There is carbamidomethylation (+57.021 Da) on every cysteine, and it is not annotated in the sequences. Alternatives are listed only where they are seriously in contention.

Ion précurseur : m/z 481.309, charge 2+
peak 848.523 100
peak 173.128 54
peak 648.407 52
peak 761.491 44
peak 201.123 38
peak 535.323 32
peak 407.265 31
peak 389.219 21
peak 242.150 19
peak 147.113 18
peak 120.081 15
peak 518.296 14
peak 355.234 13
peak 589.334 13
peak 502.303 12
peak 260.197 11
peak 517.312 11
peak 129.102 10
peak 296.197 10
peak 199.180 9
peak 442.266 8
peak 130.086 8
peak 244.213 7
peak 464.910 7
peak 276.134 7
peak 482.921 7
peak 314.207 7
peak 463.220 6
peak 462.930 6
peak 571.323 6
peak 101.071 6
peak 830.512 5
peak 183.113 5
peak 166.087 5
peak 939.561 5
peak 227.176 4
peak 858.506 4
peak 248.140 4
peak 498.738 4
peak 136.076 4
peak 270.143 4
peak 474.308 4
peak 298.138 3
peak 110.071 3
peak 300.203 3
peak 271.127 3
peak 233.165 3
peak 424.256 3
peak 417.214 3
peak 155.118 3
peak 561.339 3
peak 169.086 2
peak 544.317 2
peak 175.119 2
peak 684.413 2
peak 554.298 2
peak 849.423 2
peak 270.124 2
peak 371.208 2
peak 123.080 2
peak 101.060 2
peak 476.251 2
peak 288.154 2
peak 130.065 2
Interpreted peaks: 147.113 -> y1 +K; 260.197 -> y2 +L; 407.265 -> y3 +F; 535.323 -> y4 +Q; 648.407 -> y5 +I; 761.491 -> y6 +I; 848.523 -> y7 +S; 201.123 -> b2 +IS; 314.207 -> b3 +I; 129.102 -> y1-H2O; 130.086 -> y1-NH3; 517.312 -> y4-H2O; 518.296 -> y4-NH3; 830.512 -> y7-H2O; 183.113 -> b2-H2O; 296.197 -> b3-H2O; 684.413 -> b6-H2O; 173.128 -> a2; 199.180 -> internal-II-CO; 227.176 -> internal-II; 242.150 -> internal-IQ; 248.140 -> internal-QF-CO; 276.134 -> internal-QF; 355.234 -> internal-IIQ; 389.219 -> internal-IQF; 442.266 -> internal-SIIQ; 502.303 -> internal-IIQF; 101.071 -> Q immonium; 120.081 -> F immonium
Top hit: ISIIQFLK
How sure: firm, 99%
PTMs: none | Elemental formula: C47H80N10O11 | Calculated mass: 960.6008 Da | Matched intensity: 81% | Organism: Entamoeba histolytica | Measured neutral mass: 960.603 Da

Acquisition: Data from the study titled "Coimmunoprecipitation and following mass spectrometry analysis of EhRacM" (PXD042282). The biological material was derived from Entamoeba histolytica HM-1:IMSS. The sample: strain: HM-1:IMSS; material: trophozoites; genotype: empty vector (pEhEx-HA mock); treatment: DSP crosslinking; medium: BIS medium; extract: anti-HA co-immunoprecipitation eluate. The peptides come from proteins digested with trypsin. MS/MS acquired on Orbitrap Fusion Lumos.